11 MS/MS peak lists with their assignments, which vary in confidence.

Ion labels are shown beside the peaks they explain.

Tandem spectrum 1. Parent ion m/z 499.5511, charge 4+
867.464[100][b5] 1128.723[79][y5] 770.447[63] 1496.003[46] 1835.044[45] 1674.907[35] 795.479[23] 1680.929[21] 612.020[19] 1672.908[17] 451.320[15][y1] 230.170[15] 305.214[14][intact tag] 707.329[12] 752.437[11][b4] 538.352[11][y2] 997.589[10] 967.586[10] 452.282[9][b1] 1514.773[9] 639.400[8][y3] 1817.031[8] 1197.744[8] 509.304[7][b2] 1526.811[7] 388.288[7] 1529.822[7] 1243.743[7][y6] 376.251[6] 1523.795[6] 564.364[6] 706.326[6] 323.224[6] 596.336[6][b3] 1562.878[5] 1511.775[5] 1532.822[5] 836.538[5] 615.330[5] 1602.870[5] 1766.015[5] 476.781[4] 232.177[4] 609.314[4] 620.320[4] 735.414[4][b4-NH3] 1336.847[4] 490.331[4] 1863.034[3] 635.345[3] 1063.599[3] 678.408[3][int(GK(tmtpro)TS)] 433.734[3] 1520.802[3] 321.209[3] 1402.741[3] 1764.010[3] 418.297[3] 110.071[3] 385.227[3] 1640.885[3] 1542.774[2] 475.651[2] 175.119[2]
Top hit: (tmtpro)-FGSRN(deam)GK(tmtpro)TSK(tmtpro)
Estimated probability: 98%
Alternatives: n/a
Molecular formula: C69[13C]21H150N18[15N]6O25 | Theoretical neutral mass: 1994.1731 Da | Explained intensity: 36% | Measured neutral mass: 1994.175 Da | Residues whose order the peaks leave open: G6-K7

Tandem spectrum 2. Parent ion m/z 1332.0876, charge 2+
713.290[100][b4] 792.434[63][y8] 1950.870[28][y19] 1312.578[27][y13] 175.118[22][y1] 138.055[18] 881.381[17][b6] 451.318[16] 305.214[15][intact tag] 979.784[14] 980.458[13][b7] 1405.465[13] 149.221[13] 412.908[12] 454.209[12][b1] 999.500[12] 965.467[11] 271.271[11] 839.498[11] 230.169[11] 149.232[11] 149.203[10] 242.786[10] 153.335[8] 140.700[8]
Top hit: [+304.2071]-C[+45.9877]SGDPAVQQDAC[+45.9877]QGDSGGVFAVR
Estimated probability: 90%
Alternatives: n/a
Measured neutral mass: 2662.161 Da

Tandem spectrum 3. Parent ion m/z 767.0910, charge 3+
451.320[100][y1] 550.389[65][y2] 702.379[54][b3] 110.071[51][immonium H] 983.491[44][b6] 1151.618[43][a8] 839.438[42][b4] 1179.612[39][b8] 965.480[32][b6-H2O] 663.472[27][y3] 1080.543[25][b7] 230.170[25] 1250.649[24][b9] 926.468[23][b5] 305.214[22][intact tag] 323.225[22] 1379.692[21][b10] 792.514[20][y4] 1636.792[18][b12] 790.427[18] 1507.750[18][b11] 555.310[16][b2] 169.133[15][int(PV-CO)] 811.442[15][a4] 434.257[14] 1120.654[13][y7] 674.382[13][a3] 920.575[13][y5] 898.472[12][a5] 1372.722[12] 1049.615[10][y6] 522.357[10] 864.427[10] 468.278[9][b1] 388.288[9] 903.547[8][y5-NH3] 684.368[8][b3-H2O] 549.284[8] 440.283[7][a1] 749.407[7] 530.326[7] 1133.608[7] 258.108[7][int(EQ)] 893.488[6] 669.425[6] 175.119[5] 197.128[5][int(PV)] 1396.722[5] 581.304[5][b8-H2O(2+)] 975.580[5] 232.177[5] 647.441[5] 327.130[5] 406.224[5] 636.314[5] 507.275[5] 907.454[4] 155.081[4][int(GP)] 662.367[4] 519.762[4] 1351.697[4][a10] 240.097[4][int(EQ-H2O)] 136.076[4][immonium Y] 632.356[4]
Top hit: (tmtpro)-YSFHSGPVAEQEIVK(tmtpro)
Estimated probability: 99%
Alternatives: n/a
Molecular formula: C93[13C]14H165N21[15N]4O30 | Theoretical neutral mass: 2298.2505 Da | Explained intensity: 79% | Measured neutral mass: 2298.251 Da | Residues whose order the peaks leave open: none

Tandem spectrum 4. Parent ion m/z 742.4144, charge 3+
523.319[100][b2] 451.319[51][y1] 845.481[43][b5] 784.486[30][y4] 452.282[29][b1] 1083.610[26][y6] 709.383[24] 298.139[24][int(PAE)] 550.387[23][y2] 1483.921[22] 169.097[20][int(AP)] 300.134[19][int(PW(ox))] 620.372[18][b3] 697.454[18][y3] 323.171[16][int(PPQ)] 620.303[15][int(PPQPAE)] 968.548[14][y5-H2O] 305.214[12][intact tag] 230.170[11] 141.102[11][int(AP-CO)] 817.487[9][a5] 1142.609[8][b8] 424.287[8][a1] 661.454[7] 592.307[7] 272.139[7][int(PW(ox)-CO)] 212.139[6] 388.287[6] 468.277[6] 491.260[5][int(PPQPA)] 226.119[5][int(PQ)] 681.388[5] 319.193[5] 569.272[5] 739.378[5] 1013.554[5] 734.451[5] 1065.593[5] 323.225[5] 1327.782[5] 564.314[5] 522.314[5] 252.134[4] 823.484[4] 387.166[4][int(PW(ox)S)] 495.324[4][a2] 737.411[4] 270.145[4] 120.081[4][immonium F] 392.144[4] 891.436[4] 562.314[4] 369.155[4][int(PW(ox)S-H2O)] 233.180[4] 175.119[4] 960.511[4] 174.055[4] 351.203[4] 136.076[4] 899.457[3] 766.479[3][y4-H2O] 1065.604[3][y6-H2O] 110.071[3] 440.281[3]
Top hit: (tmtpro)-FAPPQPAEPW(ox)SFVK(tmtpro)
Estimated probability: 50%
Alternatives: (tmtpro)-FAPPQPAEP(ox)WSFVK(tmtpro) [25%]; none of these [25%]
Measured neutral mass: 2224.221 Da

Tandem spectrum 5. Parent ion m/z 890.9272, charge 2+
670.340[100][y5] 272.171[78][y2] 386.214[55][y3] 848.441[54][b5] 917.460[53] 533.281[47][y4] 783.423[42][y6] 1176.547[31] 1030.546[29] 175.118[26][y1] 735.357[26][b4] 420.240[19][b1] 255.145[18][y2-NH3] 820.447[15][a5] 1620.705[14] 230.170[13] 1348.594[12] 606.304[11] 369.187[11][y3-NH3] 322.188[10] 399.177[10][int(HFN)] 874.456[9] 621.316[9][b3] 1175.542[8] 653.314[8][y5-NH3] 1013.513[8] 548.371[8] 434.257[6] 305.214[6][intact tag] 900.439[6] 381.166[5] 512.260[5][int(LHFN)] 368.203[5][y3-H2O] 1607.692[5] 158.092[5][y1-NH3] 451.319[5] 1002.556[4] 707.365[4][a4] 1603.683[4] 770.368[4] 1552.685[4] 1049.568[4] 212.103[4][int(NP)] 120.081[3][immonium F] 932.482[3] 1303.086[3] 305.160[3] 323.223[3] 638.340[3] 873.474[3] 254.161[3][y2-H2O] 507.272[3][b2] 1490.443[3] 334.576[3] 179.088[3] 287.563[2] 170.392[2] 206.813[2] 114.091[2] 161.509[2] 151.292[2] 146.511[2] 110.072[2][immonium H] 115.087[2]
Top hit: [+304.2071]-DSNNLC[+45.9877]LHFNPR at M+1
Estimated probability: 90%
Alternatives: n/a
Measured neutral mass: 1779.840 Da (M+1 peak)

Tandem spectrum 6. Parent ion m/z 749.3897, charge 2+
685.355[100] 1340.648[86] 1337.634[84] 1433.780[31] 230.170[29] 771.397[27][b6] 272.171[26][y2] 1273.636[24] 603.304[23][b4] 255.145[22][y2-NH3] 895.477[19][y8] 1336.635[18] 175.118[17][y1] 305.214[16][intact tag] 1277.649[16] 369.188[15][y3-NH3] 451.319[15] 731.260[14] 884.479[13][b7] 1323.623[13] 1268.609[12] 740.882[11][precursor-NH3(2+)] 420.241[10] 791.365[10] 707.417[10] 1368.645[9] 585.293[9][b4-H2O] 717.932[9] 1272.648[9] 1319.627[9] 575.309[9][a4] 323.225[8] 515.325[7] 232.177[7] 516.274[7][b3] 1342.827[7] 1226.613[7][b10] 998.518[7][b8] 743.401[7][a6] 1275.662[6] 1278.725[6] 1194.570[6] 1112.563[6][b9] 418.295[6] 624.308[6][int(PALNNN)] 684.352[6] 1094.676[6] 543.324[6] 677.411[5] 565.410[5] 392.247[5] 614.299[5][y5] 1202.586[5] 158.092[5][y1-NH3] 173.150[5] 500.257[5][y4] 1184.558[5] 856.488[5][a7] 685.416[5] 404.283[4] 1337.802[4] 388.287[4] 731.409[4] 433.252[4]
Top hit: (tmtpro)-N(-nh3)GGSPALNNNPR
Estimated probability: 70%
Alternatives: none of these [30%]
Measured neutral mass: 1496.765 Da

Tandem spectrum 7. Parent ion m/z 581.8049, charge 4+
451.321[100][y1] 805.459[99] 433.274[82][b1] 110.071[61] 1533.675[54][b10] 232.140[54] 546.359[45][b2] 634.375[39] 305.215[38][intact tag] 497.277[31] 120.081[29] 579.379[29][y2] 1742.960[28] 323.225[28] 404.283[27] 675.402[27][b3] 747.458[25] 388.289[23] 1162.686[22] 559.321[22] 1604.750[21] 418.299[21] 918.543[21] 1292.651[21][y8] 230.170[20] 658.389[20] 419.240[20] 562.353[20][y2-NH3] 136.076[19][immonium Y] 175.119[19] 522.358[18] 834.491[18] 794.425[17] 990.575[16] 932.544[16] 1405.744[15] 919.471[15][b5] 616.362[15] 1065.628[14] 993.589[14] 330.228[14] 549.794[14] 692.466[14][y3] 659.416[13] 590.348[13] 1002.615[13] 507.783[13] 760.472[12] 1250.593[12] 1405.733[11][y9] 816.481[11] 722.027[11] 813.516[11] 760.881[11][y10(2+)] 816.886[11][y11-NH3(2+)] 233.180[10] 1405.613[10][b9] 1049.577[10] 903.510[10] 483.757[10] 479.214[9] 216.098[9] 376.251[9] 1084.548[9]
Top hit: (tmtpro)-QLEEDLYDGQVLQK(tmtpro) with a calcium ion in place of two protons (+37.947 Da) (unlocalised)
Estimated probability: 90%
Alternatives: n/a
Measured neutral mass: 2323.190 Da

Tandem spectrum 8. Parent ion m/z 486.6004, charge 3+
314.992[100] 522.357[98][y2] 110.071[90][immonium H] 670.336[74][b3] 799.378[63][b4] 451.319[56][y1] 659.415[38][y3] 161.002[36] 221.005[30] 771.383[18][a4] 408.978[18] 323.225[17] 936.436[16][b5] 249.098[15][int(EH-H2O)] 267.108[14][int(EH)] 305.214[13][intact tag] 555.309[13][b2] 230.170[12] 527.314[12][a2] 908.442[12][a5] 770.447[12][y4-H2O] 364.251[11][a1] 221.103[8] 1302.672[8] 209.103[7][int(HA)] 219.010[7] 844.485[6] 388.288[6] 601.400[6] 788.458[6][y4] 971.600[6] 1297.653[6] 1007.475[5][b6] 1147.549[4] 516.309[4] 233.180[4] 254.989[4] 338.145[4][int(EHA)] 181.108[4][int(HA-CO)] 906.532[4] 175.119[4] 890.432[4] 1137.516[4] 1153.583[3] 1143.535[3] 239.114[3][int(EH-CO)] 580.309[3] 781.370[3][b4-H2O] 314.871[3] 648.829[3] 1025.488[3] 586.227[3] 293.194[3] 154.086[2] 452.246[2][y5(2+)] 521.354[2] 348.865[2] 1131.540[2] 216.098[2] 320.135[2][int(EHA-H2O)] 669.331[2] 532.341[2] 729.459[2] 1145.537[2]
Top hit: (tmtpro)-SYDEHAK(tmtpro)
Estimated probability: 98%
Alternatives: n/a
Molecular formula: C52[13C]14H102N12[15N]4O20 | Theoretical neutral mass: 1456.7807 Da | Explained intensity: 63% | Measured neutral mass: 1456.779 Da | Residues whose order the peaks leave open: S1-Y2

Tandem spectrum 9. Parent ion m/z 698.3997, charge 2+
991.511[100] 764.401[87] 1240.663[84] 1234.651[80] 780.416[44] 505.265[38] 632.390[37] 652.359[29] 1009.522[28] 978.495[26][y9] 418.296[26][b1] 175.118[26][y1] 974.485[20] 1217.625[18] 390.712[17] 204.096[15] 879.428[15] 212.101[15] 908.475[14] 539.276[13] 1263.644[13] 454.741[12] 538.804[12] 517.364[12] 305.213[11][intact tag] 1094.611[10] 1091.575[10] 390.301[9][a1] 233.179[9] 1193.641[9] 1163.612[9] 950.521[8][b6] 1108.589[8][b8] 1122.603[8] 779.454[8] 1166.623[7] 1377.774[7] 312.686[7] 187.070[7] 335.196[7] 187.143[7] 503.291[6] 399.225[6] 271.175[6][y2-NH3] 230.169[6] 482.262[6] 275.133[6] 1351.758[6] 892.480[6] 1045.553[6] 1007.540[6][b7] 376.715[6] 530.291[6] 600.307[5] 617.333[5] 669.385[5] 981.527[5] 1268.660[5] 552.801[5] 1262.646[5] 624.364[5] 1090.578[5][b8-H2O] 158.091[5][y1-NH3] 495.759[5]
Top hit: (tmtpro)-LSSAW(kyn)PGTLR
Estimated probability: 25%
Alternatives: (tmtpro)-LGTM(ox)ANSIIR [20%]; none of these [55%]
Measured neutral mass: 1394.785 Da

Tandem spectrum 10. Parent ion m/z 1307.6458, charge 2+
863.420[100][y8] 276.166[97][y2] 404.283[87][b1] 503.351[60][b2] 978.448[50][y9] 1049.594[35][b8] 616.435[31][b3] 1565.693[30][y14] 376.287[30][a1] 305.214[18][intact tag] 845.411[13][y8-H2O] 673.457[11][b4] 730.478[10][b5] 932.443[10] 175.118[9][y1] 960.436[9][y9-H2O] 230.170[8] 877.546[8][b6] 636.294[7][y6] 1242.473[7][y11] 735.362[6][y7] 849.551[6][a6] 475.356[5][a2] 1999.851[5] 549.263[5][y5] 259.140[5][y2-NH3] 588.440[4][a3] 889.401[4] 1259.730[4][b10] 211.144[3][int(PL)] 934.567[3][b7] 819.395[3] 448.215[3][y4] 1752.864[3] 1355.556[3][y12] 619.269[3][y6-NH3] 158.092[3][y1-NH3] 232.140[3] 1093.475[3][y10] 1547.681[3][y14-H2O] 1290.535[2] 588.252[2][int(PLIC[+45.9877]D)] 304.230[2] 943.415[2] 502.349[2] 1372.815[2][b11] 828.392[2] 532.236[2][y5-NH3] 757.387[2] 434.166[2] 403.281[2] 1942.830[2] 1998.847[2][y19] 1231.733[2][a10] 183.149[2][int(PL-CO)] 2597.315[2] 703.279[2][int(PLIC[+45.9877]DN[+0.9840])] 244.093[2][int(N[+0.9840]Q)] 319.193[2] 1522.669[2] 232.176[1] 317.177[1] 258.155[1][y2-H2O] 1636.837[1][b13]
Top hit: [+304.2071]-VVIGGFGDPLIC[+45.9877]DN[+0.9840]QVSTGDTR
Estimated probability: 90%
Alternatives: n/a
Measured neutral mass: 2613.277 Da

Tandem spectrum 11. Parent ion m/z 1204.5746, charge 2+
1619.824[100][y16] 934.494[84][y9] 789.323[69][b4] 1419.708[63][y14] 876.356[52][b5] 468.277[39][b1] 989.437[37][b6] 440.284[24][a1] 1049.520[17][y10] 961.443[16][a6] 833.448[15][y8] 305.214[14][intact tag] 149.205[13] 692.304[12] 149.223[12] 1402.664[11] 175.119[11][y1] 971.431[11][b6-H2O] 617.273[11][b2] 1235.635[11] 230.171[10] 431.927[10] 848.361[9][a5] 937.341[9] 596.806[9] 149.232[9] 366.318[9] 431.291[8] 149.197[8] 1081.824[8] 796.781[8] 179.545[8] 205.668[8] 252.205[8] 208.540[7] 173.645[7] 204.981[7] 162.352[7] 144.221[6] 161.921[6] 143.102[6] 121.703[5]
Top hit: [+304.2071]-YC[+45.9877]GN[+0.9840]SIPSSVDTSSNVASIR
Estimated probability: 90%
Alternatives: n/a
Measured neutral mass: 2407.135 Da

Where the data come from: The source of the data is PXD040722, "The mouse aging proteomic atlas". The material is from Mus musculus. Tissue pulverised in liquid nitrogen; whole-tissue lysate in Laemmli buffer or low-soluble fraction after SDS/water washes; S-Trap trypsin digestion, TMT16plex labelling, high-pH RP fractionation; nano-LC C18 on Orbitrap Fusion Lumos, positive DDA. Enzyme: trypsin. The spectra were recorded on Orbitrap Fusion Lumos.